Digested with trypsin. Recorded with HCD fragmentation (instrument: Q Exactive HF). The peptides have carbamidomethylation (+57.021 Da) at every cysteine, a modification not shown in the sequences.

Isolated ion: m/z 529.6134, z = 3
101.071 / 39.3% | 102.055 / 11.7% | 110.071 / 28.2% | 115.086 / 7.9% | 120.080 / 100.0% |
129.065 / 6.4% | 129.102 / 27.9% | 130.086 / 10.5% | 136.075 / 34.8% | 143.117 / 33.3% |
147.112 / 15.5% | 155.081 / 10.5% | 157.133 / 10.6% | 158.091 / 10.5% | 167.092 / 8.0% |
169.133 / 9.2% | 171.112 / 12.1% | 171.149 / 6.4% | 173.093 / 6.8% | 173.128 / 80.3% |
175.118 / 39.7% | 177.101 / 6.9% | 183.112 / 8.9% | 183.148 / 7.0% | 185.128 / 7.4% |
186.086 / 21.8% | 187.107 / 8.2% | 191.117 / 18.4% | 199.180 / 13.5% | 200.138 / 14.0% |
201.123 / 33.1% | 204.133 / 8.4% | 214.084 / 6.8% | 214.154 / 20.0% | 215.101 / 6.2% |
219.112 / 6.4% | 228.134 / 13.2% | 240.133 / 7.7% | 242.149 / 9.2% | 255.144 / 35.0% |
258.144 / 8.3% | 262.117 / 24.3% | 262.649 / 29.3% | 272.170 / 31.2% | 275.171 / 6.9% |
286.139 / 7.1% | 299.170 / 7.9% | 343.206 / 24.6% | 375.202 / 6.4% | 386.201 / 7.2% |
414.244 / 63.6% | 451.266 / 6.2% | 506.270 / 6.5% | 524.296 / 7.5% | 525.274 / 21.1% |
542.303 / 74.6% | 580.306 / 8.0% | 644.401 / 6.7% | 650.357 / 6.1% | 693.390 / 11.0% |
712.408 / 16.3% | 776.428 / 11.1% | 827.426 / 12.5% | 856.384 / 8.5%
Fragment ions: 175.118 y1, 272.170 y2, 343.206 y3, 414.244 y4, 542.303 y5, 712.408 y7, 827.426 y8, 201.123 b2, 258.144 b3, 386.201 b4, 158.091 y1-NH3, 255.144 y2-NH3, 525.274 y5-NH3, 183.112 b2-H2O, 240.133 b3-H2O, 173.128 a2, 143.117 int LG-CO, 171.112 int LG, 186.086 int GQ, 200.138 int NL-CO, 214.154 int IQ-CO, 228.134 int NL, 242.149 int IQ, 262.117 int FN, 286.139 int LDG, 299.170 int LGQ, 375.202 int FNL, 101.071 Imm-Q, 120.080 Imm-F
Proposed peptide: SLGQFNLDGIQAAPR (prob. 0.99)
Mods: none
Cleavages seen: 10 of 14
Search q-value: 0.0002
Observed mass: 1585.818 Da